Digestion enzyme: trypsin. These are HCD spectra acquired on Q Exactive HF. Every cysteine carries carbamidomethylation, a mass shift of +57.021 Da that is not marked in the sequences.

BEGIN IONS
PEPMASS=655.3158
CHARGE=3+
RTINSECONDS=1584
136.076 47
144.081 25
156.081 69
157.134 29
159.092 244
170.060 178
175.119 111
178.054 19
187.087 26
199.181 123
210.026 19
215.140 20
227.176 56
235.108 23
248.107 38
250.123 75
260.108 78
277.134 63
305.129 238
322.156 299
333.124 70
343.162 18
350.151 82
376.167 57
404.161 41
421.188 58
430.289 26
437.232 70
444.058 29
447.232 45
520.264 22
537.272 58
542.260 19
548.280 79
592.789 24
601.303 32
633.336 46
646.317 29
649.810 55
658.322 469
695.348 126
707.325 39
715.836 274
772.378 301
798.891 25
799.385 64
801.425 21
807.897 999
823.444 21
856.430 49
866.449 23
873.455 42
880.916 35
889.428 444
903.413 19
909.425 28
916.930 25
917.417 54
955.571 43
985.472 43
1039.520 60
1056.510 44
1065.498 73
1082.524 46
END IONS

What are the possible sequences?
WYAIDNQAEGQEEVRR
How sure: 99%

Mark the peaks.
m/z 136.076: imm Y
m/z 159.092: imm W
m/z 175.119: y1
m/z 235.108: internal YA
m/z 322.156: a2
m/z 343.162: internal IDN
m/z 350.151: b2
m/z 421.188: b3
m/z 430.289: y3
m/z 437.232: y7^2
m/z 537.272: y9^2
m/z 592.789: y10-NH3^2
m/z 601.303: y10^2
m/z 649.810: y11-NH3^2
m/z 658.322: y11^2
m/z 707.325: y12-NH3^2
m/z 715.836: y12^2
m/z 772.378: y13^2
m/z 798.891: y14-H2O^2
m/z 799.385: y14-NH3^2
m/z 807.897: y14^2
m/z 856.430: y7-NH3
m/z 873.455: y7
m/z 880.916: y15-NH3^2
m/z 889.428: y15^2
m/z 985.472: y8-NH3
m/z 1056.510: y9-NH3

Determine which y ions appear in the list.
y1, y3, y7, y9, y10, y11, y12, y13, y14 and y15.

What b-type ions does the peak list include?
b2 and b3.

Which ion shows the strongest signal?
That's y14^2 at m/z 807.897, in other words the last 14 residues (AIDNQAEGQEEVRR), charge 2+.

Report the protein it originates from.
Lipoprotein (NITINOP_2737, A0A0S4KWE4), residues 351 to 366.